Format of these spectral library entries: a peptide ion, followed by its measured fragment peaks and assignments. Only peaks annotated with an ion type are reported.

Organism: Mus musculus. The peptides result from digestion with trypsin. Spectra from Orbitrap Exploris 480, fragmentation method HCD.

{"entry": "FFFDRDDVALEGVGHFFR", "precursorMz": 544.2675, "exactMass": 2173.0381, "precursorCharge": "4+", "MZ": [110.071, 120.081, 157.134, 175.119, 185.128, 215.139, 243.135, 267.149, 295.147, 300.156, 332.174, 410.216, 465.735, 469.257, 474.739, 531.277, 558.295, 606.309, 627.310, 663.336, 676.342, 762.414, 819.415, 943.406, 948.476], "rel_int": [8, 100, 6, 10, 4, 8, 4, 23, 5, 6, 9, 4, 4, 6, 7, 5, 4, 5, 14, 19, 10, 5, 21, 5, 15], "label": ["imm(H)", "imm(F)", "int AL-CO", "y1", "int AL", "int LE-CO", "int LE", "a2", "b2", "int LEG", "y5^2", "y7^2", "y8-H2O^2", "y3", "y8^2", "y9^2", "y10-NH3^2", "y4", "y16^3", "y5", "y17^3", "y6", "y7", "b7", "y8"]}
Match confidence: very strong, 99%

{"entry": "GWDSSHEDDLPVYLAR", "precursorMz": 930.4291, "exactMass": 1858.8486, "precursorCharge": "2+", "MZ": [110.071, 136.076, 175.119, 216.113, 225.097, 244.109, 246.157, 267.109, 359.137, 359.240, 446.165, 522.306, 642.265, 652.247, 664.338, 670.259, 707.855, 718.425, 742.356, 751.366, 771.303, 799.299, 799.877, 808.883, 831.509, 901.917, 914.326, 921.431, 946.537, 1029.356, 1061.564, 1124.442, 1142.441, 1172.580, 1190.608, 1327.669, 1338.560, 1414.708, 1614.689, 1616.753], "rel_int": [24, 13, 34, 10, 6, 20, 18, 6, 15, 18, 5, 27, 26, 16, 72, 32, 26, 100, 8, 49, 12, 33, 7, 46, 81, 9, 19, 60, 31, 48, 69, 6, 48, 5, 89, 41, 14, 19, 5, 13], "label": ["imm(H)", "imm(Y)", "y1", "a2", "int SH", "b2", "y2", "int HE", "b3", "y3", "b4", "y4", "a6", "b6-H2O", "y11^2", "b6", "y12^2", "y6", "y13-H2O^2", "y13^2", "a7", "b7", "y14-H2O^2", "y14^2", "y7", "y15^2", "b8", "precursor-H2O^2", "y8", "b9", "y9", "b10-H2O", "b10", "y10-H2O", "y10", "y11", "b12", "y12", "b14", "y14"]}
Match confidence: very strong, 99%

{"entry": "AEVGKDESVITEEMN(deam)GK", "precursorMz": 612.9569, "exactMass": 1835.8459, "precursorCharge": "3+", "MZ": [129.102, 147.113, 173.092, 186.123, 187.144, 201.087, 203.103, 204.135, 215.140, 231.098, 319.162, 360.139, 450.202, 485.273, 561.235, 579.242, 690.280, 708.285, 769.354, 791.319, 798.360, 809.335, 816.374, 818.893, 887.448, 897.436, 904.402, 915.442, 922.416, 1021.501, 1028.535, 1108.527], "rel_int": [20, 5, 28, 8, 6, 32, 5, 20, 5, 9, 11, 7, 18, 3, 7, 21, 4, 33, 8, 5, 21, 100, 33, 9, 5, 11, 4, 45, 39, 6, 4, 3], "label": ["y1-H2O", "y1", "a2", "y2-H2O", "int IT-CO", "b2", "int TE-CO", "y2", "int IT", "int TE", "y3", "int TEE", "y4", "b5", "y5-H2O", "y5", "y6-H2O", "y6", "y14^2", "y7-H2O", "b8-H2O", "y7", "b8", "y15^2", "a9", "b9-H2O", "y8-H2O", "b9", "y8", "y9", "b10", "y10"]}
Match confidence: very strong, 99%

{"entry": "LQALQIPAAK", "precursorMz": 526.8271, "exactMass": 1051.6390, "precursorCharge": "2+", "MZ": [129.102, 130.086, 147.113, 214.156, 218.149, 225.124, 242.150, 313.187, 386.240, 426.267, 499.327, 610.357, 627.383, 740.468, 811.504, 922.542], "rel_int": [20, 10, 25, 6, 10, 22, 70, 47, 95, 10, 20, 8, 23, 30, 100, 16], "label": ["y1-H2O", "y1-NH3", "y1", "a2", "y2", "b2-NH3", "b2", "b3", "y4", "b4", "y5", "y6-NH3", "y6", "y7", "y8", "y9-NH3"]}
Match confidence: very strong, 99%